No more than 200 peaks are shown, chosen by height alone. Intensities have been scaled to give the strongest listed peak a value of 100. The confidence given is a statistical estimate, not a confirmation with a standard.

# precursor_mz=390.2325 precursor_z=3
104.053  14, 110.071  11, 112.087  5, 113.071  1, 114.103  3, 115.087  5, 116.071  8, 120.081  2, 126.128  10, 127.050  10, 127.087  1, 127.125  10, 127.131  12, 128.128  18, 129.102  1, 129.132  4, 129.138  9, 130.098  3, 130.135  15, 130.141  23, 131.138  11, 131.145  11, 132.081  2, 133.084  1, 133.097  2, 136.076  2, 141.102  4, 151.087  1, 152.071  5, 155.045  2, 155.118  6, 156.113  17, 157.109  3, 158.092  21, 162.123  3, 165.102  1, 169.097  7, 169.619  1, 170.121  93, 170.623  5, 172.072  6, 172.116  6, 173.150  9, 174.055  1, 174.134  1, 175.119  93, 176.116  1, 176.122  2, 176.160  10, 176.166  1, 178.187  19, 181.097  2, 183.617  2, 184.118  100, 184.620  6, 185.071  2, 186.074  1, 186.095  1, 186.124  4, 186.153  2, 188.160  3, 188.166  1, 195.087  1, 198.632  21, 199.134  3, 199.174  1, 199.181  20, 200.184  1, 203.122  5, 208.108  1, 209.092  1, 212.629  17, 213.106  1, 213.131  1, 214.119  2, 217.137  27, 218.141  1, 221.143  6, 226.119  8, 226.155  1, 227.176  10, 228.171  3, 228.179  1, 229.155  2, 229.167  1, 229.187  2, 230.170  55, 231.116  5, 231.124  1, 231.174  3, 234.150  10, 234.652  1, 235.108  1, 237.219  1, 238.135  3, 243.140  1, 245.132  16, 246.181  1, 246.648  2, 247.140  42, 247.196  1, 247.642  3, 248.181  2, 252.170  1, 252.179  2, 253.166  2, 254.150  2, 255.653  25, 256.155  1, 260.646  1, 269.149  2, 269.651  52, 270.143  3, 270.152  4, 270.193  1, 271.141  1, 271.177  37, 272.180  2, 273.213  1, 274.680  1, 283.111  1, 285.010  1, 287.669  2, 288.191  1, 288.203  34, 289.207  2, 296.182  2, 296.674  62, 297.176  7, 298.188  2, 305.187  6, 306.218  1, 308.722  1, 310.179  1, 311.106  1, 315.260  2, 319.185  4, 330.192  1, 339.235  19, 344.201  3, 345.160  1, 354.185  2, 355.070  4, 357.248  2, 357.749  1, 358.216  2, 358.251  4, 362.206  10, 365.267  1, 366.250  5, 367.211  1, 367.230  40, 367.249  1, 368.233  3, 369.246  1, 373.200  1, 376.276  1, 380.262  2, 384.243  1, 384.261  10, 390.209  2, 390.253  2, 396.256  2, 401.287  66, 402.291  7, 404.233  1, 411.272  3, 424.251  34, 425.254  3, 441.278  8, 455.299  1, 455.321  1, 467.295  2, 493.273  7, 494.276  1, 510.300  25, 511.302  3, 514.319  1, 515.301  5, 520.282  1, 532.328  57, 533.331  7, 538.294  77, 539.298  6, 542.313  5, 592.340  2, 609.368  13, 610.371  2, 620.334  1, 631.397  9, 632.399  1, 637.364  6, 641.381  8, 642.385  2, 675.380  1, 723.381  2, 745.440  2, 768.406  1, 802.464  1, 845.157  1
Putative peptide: (tmt)-HGNVMLLR
P(correct): 99%
Backbone bonds with an ion: 7 of 7
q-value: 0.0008
Protein: Fatty acid synthase (FASN, P49327)
Specificity: one end was not made by the enzyme
Peaks accounted for: 184.118 (b1++), 175.119 (y1), 538.294 (b3), 401.287 (y3), 532.328 (y4), 230.170 (tag ion), 269.651 (b3++), 367.230 (b1), 271.177 (y2-NH3), 424.251 (b2), 288.203 (y2), 217.137 (internal-ML-CO), 510.300 (a3), 130.141 (reporter ion), 158.092 (y1-NH3), 199.181 (internal-LL-CO), 339.235 (a1), 128.128 (reporter ion), 212.629 (b2++), 245.132 (internal-ML), 130.135 (reporter ion), 104.053 (imm M), 609.368 (a4), 127.131 (reporter ion), 131.138 (reporter ion), 131.145 (reporter ion), 110.071 (imm H), 127.125 (reporter ion), 126.128 (reporter ion), 384.261 (y3-NH3), 227.176 (internal-LL), 631.397 (y5), 129.138 (reporter ion), 533.331 (y4 isotope), 402.291 (y3 isotope), 637.364 (b4), 172.072 (internal-GN), 184.620 (b1++ isotope), 539.298 (b3 isotope), 231.116 (internal-VM), 203.122 (internal-VM-CO), 515.301 (y4-NH3), 112.087 (imm R-NH3), 186.124 (internal-NV-CO), 129.132 (reporter ion), 270.152 (b3++ isotope), 319.185 (b4++), 368.233 (b1 isotope), 344.201 (internal-VML), 425.254 (b2 isotope), 231.174 (tag ion isotope), 157.109 (y1-H2O), 511.302 (a3 isotope), 396.256 (a2), 272.180 (y2-NH3 isotope), 289.207 (y2 isotope), 176.122 (y1 isotope), 358.216 (internal-MLL), 214.119 (internal-NV), 610.371 (a4 isotope), 745.440 (y6), 260.646 (b3-H2O++), 514.319 (y4-H2O), 620.334 (b4-NH3), 228.179 (internal-LL isotope), 200.184 (internal-LL-CO isotope), 213.131 (b2++ isotope), 271.141 (internal-GNV), 632.399 (y5 isotope), 310.179 (b4-H2O++), 768.406 (b5), 345.160 (internal-NVM), 270.193 (y2-H2O), 802.464 (y7), 218.141 (internal-ML-CO isotope), 520.282 (b3-H2O)

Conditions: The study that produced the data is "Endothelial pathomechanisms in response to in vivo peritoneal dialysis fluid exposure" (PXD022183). The sample was prepared from Homo sapiens. Peptides were produced with trypsin as the protease. Spectra were acquired by HCD fragmentation; the instrument was Q Exactive.